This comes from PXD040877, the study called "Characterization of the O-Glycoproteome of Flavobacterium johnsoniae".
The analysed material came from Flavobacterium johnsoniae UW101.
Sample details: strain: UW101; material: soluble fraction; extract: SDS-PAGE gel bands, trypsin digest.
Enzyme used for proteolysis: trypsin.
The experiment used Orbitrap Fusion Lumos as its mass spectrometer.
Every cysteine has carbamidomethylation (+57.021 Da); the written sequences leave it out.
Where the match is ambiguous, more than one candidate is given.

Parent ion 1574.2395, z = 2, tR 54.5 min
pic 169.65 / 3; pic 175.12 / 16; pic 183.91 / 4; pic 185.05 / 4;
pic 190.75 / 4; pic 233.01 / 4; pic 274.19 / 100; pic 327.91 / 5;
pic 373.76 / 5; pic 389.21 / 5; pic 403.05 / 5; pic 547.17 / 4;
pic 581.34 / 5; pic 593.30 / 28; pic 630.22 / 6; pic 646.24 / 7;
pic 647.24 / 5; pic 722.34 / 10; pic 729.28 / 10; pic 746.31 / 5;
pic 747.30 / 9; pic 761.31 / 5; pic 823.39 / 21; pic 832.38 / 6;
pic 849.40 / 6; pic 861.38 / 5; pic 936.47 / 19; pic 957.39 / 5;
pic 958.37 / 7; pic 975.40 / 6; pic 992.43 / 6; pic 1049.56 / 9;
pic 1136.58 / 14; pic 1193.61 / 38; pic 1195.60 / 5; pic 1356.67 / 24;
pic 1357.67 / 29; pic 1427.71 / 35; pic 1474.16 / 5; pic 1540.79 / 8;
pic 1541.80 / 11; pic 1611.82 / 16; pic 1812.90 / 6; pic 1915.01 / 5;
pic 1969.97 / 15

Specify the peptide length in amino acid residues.
Number of residues: 29.

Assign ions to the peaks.
y1 175.12, y2 274.19, y3 389.21, y5 593.30, y6 722.34, y7 823.39, y8 936.47, y9 1049.56, y10 1136.58, y11 1193.61, y12 1356.67, y13 1427.71, y14 1540.79, y15 1611.82, y19 1969.97, b9 992.43, b6-17 646.24, b7-18 746.31, b7-17 747.30, b9-17 975.40, y12 M+1 1357.67, y14 M+1 1541.80

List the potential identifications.
VGYDNNTLDWGTAEALAYGSLLTEGFDVR (99%)

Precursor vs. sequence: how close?
Calc. m/z 1574.2489, error -6.0 ppm.

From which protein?
oxoglutarate dehydrogenase (succinyl-transferring) (kgd, A5FKI2), residues 578 to 606.

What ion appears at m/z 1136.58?
The ion y10 accounts for m/z 1136.58: the last 10 residues (SLLTEGFDVR), charge 1+.

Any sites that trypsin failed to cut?
Count: 0.